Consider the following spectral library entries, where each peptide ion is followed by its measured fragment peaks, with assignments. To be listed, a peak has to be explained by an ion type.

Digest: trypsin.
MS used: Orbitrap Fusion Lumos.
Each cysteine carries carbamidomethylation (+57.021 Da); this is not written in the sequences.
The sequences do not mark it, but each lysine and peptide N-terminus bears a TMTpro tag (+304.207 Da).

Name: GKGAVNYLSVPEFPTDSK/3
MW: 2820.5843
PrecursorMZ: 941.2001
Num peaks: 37
227.1023 18 internal-PE
305.2146 6 cleaved tag
374.1703 17 internal-PEF
426.2430 17 y5²⁺
451.3191 16 y1
461.8020 9 b4²⁺
499.7755 17 y6²⁺
511.3352 20 b5²⁺
538.3509 34 y2
568.3563 37 b6²⁺
612.8245 7 y8²⁺
649.8882 71 b7²⁺
653.3781 14 y3
706.4302 71 b8²⁺
740.9399 100 b9-H2O²⁺
749.9456 91 b9²⁺
790.4741 55 b10-H2O²⁺
799.4799 13 b10²⁺
833.4669 4 y5-H2O
851.4775 78 y5
912.5248 5 b12²⁺
922.5991 4 b4
935.1951 4 precursor-H2O³⁺
998.5457 26 y6
1021.6616 6 b5
1127.5906 6 y7
1135.7013 4 b6
1206.6377 7 y8-H2O
1224.6420 82 y8
1298.7698 4 b7
1299.7771 4 b7+i
1410.7460 3 y10
1411.8464 8 b8
1480.8687 7 b9-H2O
1498.8827 11 b9
1579.9399 7 b10-H2O
1597.9608 4 b10
Probability: 99%

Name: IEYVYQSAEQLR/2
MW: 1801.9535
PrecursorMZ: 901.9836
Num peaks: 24
271.1760 9 y2-NH3
288.2020 11 y2
305.2138 47 cleaved tag
390.3035 50 a1
399.2337 11 y3-NH3
416.2613 51 y3
418.2982 100 b1
545.3035 10 y4
547.3410 65 b2
616.3396 12 y5
682.4080 12 a3
703.3687 17 y6
710.4045 59 b3
781.4816 9 a4
809.4713 70 b4
831.4322 20 y7
972.5356 32 b5
994.4949 49 y8
1093.5645 22 y9
1094.5635 27 y9+i
1100.5918 19 b6
1101.5978 22 b6+i
1256.6239 46 y10
1385.6615 43 y11
Probability: 99%

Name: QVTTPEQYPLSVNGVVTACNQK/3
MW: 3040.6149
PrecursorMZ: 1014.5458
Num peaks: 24
271.1401 10 internal-VNG
280.1653 17 internal-PLS-H2O
298.1760 13 internal-PLS
355.1612 32 internal-PEQ
433.2754 12 b1
451.3198 37 y1
532.3391 13 b2
568.3058 13 internal-PLSVNG
579.3776 18 y2
633.3878 25 b3
693.4202 16 y3
716.4316 12 b4-H2O
734.4362 100 b4
853.4512 26 y4
924.4871 31 y5
960.5336 18 b6
1025.5419 47 y6
1088.5883 37 b7
1124.6050 40 y7
1223.6647 25 y8
1251.6547 75 b8
1280.7015 11 y9
1394.7297 19 y10
1790.9771 12 y14
Probability: 99%

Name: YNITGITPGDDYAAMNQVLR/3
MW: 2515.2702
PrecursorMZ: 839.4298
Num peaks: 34
175.1189 9 y1
215.1389 9 internal-IT
270.1078 20 internal-PGD
272.1601 12 internal-ITG
288.2034 4 y2
305.2152 9 cleaved tag
373.2077 4 internal-TGIT
385.1346 42 internal-PGDD
468.2780 23 b1
515.3311 7 y4
548.1987 5 internal-PGDDY
582.3208 80 b2
619.2362 4 internal-PGDDYA
629.3725 15 y5
667.4073 17 a3
695.4047 42 b3
725.3408 24 y13²⁺
760.4128 27 y6
778.4361 7 b4-H2O
796.4514 30 b4
831.4484 42 y7
835.4664 10 b5-H2O
853.4738 100 b5
902.4873 39 y8
938.5668 8 a6
966.5588 36 b6
1065.5486 28 y9
1067.6017 31 b7
1180.5674 15 y10
1295.6027 9 y11
1352.6201 18 y12
1432.6608 6 y13-NH3
1449.6755 66 y13
1550.7383 5 y14
Probability: 99%